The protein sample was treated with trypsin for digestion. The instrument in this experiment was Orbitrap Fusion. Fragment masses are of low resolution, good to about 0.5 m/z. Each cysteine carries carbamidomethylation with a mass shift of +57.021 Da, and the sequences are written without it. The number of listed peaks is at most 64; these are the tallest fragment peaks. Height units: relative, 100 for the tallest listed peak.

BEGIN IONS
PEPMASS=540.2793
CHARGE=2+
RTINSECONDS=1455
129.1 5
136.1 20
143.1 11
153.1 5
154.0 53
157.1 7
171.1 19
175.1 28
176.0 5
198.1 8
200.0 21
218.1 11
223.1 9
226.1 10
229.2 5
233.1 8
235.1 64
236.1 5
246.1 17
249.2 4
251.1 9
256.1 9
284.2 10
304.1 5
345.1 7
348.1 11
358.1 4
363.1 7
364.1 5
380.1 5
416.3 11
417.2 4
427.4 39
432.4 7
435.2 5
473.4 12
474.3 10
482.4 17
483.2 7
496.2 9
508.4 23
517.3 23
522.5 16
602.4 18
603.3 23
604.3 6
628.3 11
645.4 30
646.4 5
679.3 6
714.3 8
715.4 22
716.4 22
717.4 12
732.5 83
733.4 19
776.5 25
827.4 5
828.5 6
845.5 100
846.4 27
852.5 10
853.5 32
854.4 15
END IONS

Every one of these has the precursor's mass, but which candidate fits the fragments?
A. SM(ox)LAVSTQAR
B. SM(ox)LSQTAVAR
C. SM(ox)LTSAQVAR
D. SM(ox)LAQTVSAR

Choose B, SM(ox)LSQTAVAR. For the b and y ions, the match counts are 6 for A, 11 for B, 8 for C and 7 for D.

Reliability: very high
Interpreted peaks: 845.5 [y8]; 732.5 [y7]; 235.1 [b2]; 645.4 [y6]; 175.1 [y1]; 846.4 [y8 isotope]; 517.3 [y5]; 715.4 [y7-NH3]; 733.4 [y7 isotope]; 246.1 [y2]; 416.3 [y4]; 348.1 [b3]; 628.3 [y6-NH3]; 345.1 [y3]; 157.1 [y1-H2O]; 828.5 [y8-NH3]; 435.2 [b4]; 229.2 [y2-NH3]